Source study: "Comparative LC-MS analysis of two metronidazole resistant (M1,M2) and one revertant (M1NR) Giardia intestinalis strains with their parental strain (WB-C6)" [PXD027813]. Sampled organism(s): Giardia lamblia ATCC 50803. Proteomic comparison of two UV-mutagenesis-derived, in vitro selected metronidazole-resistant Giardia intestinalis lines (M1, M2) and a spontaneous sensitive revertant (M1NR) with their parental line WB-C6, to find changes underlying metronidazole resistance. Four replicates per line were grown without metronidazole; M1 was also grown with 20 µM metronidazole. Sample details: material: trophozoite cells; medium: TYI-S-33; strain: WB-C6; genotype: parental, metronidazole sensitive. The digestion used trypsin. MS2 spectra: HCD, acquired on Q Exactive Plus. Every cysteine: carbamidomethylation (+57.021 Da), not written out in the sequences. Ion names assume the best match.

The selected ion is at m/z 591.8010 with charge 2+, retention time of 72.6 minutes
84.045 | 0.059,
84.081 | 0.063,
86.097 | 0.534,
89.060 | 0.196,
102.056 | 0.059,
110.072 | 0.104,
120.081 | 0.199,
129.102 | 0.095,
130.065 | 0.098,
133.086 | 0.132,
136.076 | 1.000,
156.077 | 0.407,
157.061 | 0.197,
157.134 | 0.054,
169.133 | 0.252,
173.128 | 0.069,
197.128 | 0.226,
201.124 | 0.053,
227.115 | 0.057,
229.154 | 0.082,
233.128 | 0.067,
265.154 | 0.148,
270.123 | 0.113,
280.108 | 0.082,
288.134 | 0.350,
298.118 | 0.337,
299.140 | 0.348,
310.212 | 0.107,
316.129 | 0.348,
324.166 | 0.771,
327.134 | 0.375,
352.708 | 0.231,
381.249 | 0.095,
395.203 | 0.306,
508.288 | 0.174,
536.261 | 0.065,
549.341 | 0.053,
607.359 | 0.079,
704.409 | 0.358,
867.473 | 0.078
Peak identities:
| m/z | ion |
|---|---|
| 136.076 | Imm-Y |
| 324.166 | y3 |
| 86.097 | Imm-L/I |
| 156.077 | y1 |
| 704.409 | y7 |
| 288.134 | a2 |
| 316.129 | b2 |
| 298.118 | b2-H2O |
| 395.203 | y4 |
| 169.133 | PV-CO internal |
| 352.708 | y7(2+) |
| 197.128 | PV internal |
| 508.288 | y5 |
| 310.212 | PVI internal |
| 110.072 | Imm-H |
| 381.249 | PVIA internal |
| 607.359 | y6 |
| 867.473 | y8 |
| 84.045 | Imm-E-H2O |
| 102.056 | a1 |
| 227.115 | y2 |
| 549.341 | PVIAPA internal |
Matches:
1. EWYPVIAPAH - very high, 99%
Chemical formula: C58H79N13O14
Calculated monoisotopic mass: 1181.5869 Da
Mass error: +0.4 ppm
Share of listed intensity explained: 71%
Bond coverage: 8 of 9
Source protein: Small ribosomal subunit protein eS1 (GL50803_16265, A8BS79)
Residues: 26-35
Protein's organism: Giardia intestinalis
Neutral mass: 1181.587 Da
Residues whose order the peaks leave open: E1-W2